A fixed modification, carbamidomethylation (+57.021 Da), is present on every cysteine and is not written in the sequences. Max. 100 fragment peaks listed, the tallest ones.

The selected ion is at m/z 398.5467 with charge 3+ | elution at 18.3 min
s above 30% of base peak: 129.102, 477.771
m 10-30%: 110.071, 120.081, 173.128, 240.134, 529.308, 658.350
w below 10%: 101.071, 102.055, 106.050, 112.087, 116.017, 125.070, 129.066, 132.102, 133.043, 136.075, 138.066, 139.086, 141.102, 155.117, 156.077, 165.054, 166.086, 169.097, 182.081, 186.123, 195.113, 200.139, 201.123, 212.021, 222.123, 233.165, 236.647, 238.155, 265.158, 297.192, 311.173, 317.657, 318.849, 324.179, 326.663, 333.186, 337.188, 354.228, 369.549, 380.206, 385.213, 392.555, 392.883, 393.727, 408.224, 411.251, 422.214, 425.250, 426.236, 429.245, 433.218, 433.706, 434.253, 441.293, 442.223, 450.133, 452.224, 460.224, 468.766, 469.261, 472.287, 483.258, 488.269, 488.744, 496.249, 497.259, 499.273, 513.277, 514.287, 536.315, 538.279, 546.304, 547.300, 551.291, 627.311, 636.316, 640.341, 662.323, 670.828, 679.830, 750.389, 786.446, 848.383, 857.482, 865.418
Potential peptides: {"TVKN[Deamidated]AQVRGGY": 0.80, "TVKNAQ[Deamidated]VRGGY": 0.10}
Localization is not certain.
From protein: Alanine--tRNA ligase, cytoplasmic (AARS1, P49588) | Organism: Homo sapiens
Identified fragments (top candidate): 182.081 y1+, 452.224 y4+, 551.291 y5+, 750.389 y7+, 865.418 y8+, 433.218 y8++, 497.259 y9++, 201.123 b2+, 662.323 y6-NH3+, 848.383 y8-NH3+, 488.744 y9-NH3++, 538.279 y10-NH3++, 426.236 b4-H2O+, 469.261 b9-H2O++, 173.128 a2+, 101.071 Q immonium, 112.087 R-NH3 immonium, 136.075 Y immonium

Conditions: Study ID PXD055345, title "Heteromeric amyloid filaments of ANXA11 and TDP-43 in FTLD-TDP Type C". Organism(s): Homo sapiens. Proteins were subjected to digestion with chymotrypsin. Acquisition: HCD on Q Exactive Plus.